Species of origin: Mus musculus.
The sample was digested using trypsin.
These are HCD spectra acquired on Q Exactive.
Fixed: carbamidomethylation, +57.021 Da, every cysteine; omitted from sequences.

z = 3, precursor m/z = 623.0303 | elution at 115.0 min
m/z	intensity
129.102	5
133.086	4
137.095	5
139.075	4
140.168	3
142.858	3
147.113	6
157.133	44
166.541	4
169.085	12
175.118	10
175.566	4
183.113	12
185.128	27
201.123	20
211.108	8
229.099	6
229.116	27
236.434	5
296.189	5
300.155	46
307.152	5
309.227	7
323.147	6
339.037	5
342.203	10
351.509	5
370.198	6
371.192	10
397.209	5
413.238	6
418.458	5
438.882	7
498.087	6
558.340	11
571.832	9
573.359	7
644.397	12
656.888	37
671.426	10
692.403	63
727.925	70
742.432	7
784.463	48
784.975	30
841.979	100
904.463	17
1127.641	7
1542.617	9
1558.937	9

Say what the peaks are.
y1 at 175.118 | y5 at 558.340 | y6 at 671.426 | y10 2+ at 571.832 | y12 2+ at 656.888 | y13 2+ at 692.403 | y14 2+ at 727.925 | y15 2+ at 784.463 | y16 2+ at 841.979 | b2 at 185.128 | b3 at 300.155 | b4 at 413.238 | a2 at 157.133 | int(LD-CO) at 201.123 | int(LD) at 229.116 | int(LDL) at 342.203 | int(DLAA) at 371.192

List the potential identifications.
* ALDLAAGITRDVLQALAR, confident

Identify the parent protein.
Receptor expression-enhancing protein 6 (Reep6, Q9JM62), residues 162 to 179.

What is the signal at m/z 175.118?
m/z 175.118 corresponds to y1, i.e. the last residue (R), charge 1+.

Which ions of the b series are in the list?
b2, b3 and b4.